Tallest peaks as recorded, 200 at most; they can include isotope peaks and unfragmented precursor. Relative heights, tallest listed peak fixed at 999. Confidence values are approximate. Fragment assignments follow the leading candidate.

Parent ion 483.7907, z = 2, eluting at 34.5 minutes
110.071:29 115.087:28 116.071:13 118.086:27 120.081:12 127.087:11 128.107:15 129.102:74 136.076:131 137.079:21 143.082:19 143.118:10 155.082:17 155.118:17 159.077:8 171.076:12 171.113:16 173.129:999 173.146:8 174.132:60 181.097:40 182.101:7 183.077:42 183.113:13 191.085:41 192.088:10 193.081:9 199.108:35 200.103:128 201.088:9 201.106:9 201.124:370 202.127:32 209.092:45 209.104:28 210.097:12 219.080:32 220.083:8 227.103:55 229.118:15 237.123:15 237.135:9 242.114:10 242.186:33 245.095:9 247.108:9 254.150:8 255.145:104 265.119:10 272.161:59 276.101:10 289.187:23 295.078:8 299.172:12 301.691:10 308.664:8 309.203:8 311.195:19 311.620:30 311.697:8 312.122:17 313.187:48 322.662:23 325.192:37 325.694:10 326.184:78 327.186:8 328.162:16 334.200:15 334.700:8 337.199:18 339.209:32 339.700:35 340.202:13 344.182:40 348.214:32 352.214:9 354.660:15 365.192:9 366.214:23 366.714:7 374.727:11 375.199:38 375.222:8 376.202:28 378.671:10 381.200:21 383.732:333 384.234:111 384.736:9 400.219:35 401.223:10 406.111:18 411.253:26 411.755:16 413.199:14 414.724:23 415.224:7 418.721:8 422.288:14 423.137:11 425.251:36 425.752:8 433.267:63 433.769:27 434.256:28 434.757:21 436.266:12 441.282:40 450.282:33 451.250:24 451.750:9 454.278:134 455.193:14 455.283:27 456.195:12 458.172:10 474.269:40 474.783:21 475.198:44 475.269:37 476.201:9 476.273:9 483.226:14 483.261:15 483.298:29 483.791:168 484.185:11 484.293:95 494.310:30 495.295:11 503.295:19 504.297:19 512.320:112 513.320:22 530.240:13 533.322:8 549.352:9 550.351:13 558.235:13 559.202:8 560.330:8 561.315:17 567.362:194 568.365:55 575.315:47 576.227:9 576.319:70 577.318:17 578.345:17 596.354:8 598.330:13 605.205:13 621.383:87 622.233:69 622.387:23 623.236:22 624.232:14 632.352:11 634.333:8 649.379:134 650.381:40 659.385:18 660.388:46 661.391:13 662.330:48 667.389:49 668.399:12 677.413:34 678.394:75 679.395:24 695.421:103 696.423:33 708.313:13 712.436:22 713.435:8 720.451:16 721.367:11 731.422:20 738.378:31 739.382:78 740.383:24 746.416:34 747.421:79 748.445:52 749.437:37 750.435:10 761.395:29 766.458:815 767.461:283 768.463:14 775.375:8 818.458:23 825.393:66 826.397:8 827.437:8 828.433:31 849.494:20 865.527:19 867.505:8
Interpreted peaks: a2 173.13; y7 766.46; b2 201.12; y7^2+ 383.73; y7 13C 767.46; y5 567.36; parent^2+ 483.79; y4 454.28; int(AQ) 200.10; y7^2+ 13C 384.23; y2 255.15; y6 695.42; parent^2+ 13C 484.29; y3 326.18; y6-NH3 678.39; y8^2+ 433.27; a2 13C 174.13; b3 272.16; y5 13C 568.37; int(AQI) 313.19; int(AQIK) 441.28; y7-NH3 749.44; b8^2+ 425.25; b4 400.22; y6-NH3^2+ 339.70; int(IK) 242.19; y6 13C 696.42; int(IKAH) 450.28; b2 13C 202.13; y6^2+ 348.21; imm H 110.07; int(AH) 209.10; y8^2+ 13C 433.77; y1 118.09; y4 13C 455.28; y6-NH3 13C 679.40; b7 712.44; parent-H2O^2+ 474.78; b8 849.49; y8 865.53; int(KAH) 337.20; int(VA) 171.11; y7 13C2 768.46; b2-H2O 183.11; y6-NH3^2+ 13C 340.20; int(VAQ) 299.17; y4-H2O 436.27; b5-H2O 495.30; y7-NH3 13C 750.44; b4 13C 401.22; int(VA-CO) 143.12; y2-H2O 237.14; y7^2+ 13C2 384.74; int(AQ) 13C 201.11; b3-H2O 254.15; y7-NH3^2+ 375.22; b7 13C 713.44; y3 13C 327.19; b8^2+ 13C 425.75
Rank 1: TVAQIKAHV - very high
Elemental formula: C43H75N13O12 | Calculated mass: 965.5658 Da | Mass error: +1.1 ppm | Matched intensity: 60% | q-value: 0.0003 | Protein's organism: Homo sapiens | Measured neutral mass: 965.567 Da

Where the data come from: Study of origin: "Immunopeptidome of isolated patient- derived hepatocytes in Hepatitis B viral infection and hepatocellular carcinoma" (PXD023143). The analysed material came from Homo sapiens. Sample conditions: extract: HLA-I bound peptides (immunoprecipitation). No enzymatic digestion preceded the measurement of these peptides. Setup: Orbitrap Fusion Lumos, HCD.